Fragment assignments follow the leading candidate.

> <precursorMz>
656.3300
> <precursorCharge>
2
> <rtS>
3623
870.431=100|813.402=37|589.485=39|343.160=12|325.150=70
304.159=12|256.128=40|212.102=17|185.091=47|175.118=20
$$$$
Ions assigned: 870.431 (y8+), 325.150 (b4-H2O+), 185.091 (b2+), 256.128 (b3+), 813.402 (y7+), 175.118 (y1+), 343.160 (b4+), 304.159 (y2+)
Match: [Acetyl]-AAASVGPSPVEER
Probability correct: 99%
Modifications: acetylation on the N-terminus; Formula: C55H90N16O21; Bond coverage: 7 of 12; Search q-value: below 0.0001; Protein match: threonine--tRNA ligase (CHLRE_06g273300v5, A0A2K3DNH7); Species: Chlamydomonas reinhardtii; Observed mass: 1310.645 Da; Order not shown by the fragments: A1-A2, P7-E11

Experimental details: Sample species: Chlamydomonas reinhardtii. Recorded for this sample: material: soluble secretome of mating gametes; extract: SDS-PAGE gel slice, tryptic digest. Proteins were cut into peptides with trypsin. Instrument: Orbitrap Fusion.